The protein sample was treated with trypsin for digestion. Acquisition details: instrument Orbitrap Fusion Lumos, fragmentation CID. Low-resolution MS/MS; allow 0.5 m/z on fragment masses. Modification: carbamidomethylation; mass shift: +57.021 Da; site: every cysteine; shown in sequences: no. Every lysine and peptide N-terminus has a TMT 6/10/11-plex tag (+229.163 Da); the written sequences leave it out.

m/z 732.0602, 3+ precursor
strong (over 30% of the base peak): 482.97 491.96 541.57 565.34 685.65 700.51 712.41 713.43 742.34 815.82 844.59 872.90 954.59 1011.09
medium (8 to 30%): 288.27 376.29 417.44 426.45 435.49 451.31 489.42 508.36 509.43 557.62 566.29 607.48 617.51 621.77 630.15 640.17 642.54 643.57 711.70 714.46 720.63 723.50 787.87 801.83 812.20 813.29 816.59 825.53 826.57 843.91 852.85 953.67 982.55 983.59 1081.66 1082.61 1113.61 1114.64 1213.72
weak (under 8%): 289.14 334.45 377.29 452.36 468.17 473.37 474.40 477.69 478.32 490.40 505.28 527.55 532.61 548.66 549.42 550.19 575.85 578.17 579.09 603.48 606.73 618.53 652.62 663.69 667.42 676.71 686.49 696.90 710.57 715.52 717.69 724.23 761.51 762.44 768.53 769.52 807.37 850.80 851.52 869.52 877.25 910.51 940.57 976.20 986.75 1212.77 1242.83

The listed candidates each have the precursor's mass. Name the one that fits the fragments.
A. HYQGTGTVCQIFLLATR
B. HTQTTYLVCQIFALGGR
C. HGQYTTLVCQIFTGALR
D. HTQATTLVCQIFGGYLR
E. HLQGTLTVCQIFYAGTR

The answer is HTQATTLVCQIFGGYLR, option D. Matching the b and y ions to the spectrum gives 6 for A, 8 for B, 5 for C, 29 for D and 4 for E.

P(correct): 99%
Peak annotations: b(12)++ 815.82; b(10)++ 685.65; y(6) 712.41; y(5) 565.34; b(8)++ 541.57; b(11)++ 742.34; y(6) isotope 713.43; b(14)++ 872.90; b(7)++ 491.96; b(9)++ 621.77; y(4) 508.36; y(9) 1113.61; y(5) isotope 566.29; b(8) 1081.66; y(8) 953.67; y(9)++ 557.62; y(7) 825.53; b(13)++ 843.91; y(4) isotope 509.43; y(3) 451.31; b(7) 982.55; b(6)++ 435.49; y(2) 288.27; y(11)++ 663.69; y(10) 1212.77; b(6)-H2O 851.52; b(4) 667.42; b(6) 869.52; y(3) isotope 452.36; b(5) 768.53